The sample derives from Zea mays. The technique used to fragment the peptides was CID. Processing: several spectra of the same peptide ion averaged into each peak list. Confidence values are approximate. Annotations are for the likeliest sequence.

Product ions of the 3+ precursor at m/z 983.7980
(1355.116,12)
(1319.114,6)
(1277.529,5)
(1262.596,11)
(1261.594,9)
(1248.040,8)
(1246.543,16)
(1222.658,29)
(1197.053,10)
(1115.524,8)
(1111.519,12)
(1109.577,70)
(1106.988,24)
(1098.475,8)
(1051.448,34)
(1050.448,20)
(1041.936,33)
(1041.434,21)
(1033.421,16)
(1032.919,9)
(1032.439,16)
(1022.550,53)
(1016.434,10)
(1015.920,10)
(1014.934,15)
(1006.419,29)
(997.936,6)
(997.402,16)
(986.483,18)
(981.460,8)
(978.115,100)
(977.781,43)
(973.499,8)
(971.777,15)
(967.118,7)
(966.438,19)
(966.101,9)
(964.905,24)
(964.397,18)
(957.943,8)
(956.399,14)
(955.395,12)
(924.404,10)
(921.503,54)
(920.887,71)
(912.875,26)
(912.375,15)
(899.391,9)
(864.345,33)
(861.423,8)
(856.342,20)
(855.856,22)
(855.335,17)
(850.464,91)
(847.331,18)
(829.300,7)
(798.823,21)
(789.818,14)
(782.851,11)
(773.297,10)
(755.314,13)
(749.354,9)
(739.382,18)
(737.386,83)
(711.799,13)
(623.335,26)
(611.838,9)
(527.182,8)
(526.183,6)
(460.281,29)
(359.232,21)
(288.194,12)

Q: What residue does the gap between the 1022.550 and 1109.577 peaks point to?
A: Gap 87.027: serine (S), residue mass 87.032.

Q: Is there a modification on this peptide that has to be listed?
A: Negative.

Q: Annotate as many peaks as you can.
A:
y2 +LR: 288.194
y3 +A: 359.232
y4 +T: 460.281
y5 +Y: 623.335
y6 +N: 737.386
y7 +L: 850.464
y8 +A: 921.503
y9 +T: 1022.550
y10 +S: 1109.577
y11 +L: 1222.658
y11^2: 611.838
b9: 899.391
b14^2: 711.799
b15^2 +S: 755.314
b16^2 +S: 798.823
b17^2 +M: 864.345
b18^2 +L: 920.887
b19^2 +S: 964.397
b20^2 +T: 1014.934
b21^2 +A: 1050.448
b22^2 +L: 1106.988
b6-17: 526.183
b16-18^2: 789.818
b17-18^2: 855.335
b18-17^2: 912.375
b19-18^2: 955.395
b20-17^2: 1006.419
b21-18^2: 1041.434
b21-17^2: 1041.936
b22-17^2: 1098.475
precursor-18^3: 977.781
precursor-17^3: 978.115
b18-17^2 isotope: 912.875
b19^2 isotope: 964.905

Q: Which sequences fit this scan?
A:
1) QNADGGWGLHAEGESSMLSTALNYTALR [confident]